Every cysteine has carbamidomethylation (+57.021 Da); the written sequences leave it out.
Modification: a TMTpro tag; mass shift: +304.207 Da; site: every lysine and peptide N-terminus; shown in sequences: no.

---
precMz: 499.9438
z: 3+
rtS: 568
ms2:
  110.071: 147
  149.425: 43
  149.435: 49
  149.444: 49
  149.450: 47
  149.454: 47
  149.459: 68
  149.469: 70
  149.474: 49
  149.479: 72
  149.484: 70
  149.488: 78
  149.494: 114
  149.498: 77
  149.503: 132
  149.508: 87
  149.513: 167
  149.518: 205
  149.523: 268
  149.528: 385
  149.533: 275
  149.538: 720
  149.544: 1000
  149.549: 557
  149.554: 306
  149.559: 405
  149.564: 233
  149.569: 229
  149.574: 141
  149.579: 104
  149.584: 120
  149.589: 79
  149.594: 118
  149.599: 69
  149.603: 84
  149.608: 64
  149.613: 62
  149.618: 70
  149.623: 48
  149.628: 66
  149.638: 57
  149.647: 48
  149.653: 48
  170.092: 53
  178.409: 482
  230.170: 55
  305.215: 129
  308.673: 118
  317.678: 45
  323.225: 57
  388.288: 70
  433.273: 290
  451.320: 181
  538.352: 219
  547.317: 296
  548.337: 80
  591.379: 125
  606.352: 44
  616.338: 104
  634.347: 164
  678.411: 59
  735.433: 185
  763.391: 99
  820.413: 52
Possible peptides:
  QNSEGS(-18.01)ASK, moderate, 65%
  QNSEGSAS(-18.01)K, very low, 5%
These differ only in where the modification sits.
Interpreted peaks (top candidate):
451.320 → y1
538.352 → y2
678.411 → y4
735.433 → y5
433.273 → b1
547.317 → b2
634.347 → b3
763.391 → b4
820.413 → b5
591.379 → y3-H2O
616.338 → b3-H2O
606.352 → a3
305.215 → intact tag

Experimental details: The biological material was derived from Homo sapiens. Sample details: strain: HCT116; material: cell lysate; extract: soluble fraction after 48-58 °C heat gradient; multiplexed treatments: water control, O-acetyl-ADP-ribose, ADP-ribose, nicotinamide, NAD, AMP (1 mM each). Peptides were produced with trypsin as the protease. Fragment spectra were generated by HCD and measured on Orbitrap Fusion Lumos.